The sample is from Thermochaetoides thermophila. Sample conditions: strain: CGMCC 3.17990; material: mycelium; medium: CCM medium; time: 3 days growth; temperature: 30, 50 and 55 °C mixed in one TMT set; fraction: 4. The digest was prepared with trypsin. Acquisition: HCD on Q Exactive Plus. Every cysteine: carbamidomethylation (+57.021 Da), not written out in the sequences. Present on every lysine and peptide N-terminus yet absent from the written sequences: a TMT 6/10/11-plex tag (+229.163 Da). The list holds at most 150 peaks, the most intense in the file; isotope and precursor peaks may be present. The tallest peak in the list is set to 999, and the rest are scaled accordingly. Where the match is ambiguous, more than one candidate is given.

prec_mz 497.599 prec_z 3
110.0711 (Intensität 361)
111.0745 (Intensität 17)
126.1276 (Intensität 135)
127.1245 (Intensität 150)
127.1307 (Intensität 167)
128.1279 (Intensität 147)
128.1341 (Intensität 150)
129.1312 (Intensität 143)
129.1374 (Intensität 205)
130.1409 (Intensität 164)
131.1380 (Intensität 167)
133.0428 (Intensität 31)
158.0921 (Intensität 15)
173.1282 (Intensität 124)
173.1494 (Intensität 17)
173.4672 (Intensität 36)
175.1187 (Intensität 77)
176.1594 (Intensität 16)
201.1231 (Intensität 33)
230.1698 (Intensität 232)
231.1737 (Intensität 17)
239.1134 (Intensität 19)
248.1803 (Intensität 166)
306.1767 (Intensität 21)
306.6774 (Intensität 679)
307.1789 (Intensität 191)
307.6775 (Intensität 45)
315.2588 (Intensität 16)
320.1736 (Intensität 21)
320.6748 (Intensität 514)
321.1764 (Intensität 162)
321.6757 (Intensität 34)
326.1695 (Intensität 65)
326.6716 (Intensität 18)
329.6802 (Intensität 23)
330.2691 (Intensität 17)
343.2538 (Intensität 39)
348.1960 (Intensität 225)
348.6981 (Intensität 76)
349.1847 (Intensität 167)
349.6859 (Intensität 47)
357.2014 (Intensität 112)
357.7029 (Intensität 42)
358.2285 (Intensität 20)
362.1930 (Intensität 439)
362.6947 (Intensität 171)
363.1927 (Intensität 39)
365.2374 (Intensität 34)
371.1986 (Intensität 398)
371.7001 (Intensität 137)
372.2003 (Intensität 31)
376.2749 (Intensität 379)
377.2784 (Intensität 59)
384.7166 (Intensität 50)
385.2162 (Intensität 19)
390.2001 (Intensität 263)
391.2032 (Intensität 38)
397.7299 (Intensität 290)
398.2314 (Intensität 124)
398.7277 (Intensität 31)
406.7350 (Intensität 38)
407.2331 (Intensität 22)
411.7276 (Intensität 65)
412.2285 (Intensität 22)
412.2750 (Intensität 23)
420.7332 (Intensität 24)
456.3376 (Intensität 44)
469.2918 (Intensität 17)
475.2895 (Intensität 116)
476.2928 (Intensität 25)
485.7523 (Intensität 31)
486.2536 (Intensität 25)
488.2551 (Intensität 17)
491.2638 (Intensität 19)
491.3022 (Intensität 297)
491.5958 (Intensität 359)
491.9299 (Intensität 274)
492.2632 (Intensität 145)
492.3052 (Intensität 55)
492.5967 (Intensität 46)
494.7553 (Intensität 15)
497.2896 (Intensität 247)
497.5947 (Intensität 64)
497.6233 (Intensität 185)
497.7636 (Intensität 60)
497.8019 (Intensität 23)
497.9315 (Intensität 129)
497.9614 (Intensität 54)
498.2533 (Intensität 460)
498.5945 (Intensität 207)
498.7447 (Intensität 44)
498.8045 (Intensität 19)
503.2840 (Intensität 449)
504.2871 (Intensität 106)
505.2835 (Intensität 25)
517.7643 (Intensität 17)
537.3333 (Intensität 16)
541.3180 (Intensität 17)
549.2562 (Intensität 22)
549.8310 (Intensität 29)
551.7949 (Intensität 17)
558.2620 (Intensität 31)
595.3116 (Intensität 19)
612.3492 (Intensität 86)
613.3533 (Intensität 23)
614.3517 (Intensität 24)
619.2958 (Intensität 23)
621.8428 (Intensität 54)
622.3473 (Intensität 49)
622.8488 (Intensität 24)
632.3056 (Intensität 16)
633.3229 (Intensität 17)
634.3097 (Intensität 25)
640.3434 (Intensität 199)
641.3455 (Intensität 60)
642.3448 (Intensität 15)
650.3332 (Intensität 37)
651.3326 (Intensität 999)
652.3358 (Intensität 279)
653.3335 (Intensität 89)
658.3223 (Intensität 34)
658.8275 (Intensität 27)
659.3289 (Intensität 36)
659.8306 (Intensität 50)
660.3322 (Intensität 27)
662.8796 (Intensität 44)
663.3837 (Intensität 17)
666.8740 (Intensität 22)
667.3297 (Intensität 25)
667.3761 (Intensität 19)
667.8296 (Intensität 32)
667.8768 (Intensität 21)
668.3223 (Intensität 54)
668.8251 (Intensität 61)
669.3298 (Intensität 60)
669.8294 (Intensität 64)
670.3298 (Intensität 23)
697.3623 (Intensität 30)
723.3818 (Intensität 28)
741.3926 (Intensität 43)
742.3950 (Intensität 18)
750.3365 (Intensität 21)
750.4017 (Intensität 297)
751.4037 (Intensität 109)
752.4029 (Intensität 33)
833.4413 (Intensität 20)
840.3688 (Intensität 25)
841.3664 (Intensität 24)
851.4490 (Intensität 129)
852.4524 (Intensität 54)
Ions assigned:
y1+: 376.2749
y2+: 491.3022
y3+: 651.3326
y3++: 326.1695
y4+: 750.4017
y5+: 851.4490
y6++: 494.7553
b1+: 390.2001
b2+: 503.2840
b3+: 640.3434
b3++: 320.6748
b4+: 741.3926
b4++: 371.1986
b5++: 420.7332
b7++: 558.2620
y3-H2O+: 633.3229
y3-NH3+: 634.3097
y5-H2O+: 833.4413
y6-H2O++: 485.7523
b4-H2O+: 723.3818
b4-H2O++: 362.1930
b5-H2O++: 411.7276
b7-H2O++: 549.2562
a2+: 475.2895
a3+: 612.3492
precursor-H2O+++: 491.5958
internal TV-CO: 173.1282
internal TV: 201.1231
internal HT: 239.1134
imm(H): 110.0711
imm(C(cam)): 133.0428
tag ion: 230.1698
reporter: 126.1276
reporter: 127.1245
reporter: 127.1307
reporter: 128.1279
reporter: 128.1341
reporter: 129.1312
reporter: 129.1374
reporter: 130.1409
reporter: 131.1380
imm(H) isotope: 111.0745
tag ion isotope: 231.1737
b3++ isotope: 321.1764
b3++ 2nd isotope: 321.6757
y3++ isotope: 326.6716
b4-H2O++ isotope: 362.6947
b4-H2O++ 2nd isotope: 363.1927
b4++ isotope: 371.7001
b4++ 2nd isotope: 372.2003
y1+ isotope: 377.2784
b1+ isotope: 391.2032
b5-H2O++ isotope: 412.2285
a2+ isotope: 476.2928
y6-H2O++ isotope: 486.2536
precursor-H2O+++ isotope: 491.9299
precursor-H2O+++ 2nd isotope: 492.2632
precursor-H2O+++ 3rd isotope: 492.5967
b2+ isotope: 504.2871
a3+ isotope: 613.3533
b3+ isotope: 641.3455
b3+ 2nd isotope: 642.3448
y3+ isotope: 652.3358
y3+ 2nd isotope: 653.3335
b4+ isotope: 742.3950
y4+ isotope: 751.4037
y4+ 2nd isotope: 752.4029
y5+ isotope: 852.4524
Possible peptides:
  CLHTVCDK | 0.99
Elemental formula: C57[13C]8H109N15[15N]2O18S2 | Share of listed intensity explained: 64% | Bonds covered: 7 of 7 | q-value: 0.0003 | Source protein: asparagine synthase (glutamine-hydrolyzing) (CTHT_0063130, G0SEB2) | Location: 156-163 | Species: Chaetomium thermophilum | Precursor neutral mass: 1489.775 Da | Residues whose order the peaks leave open: none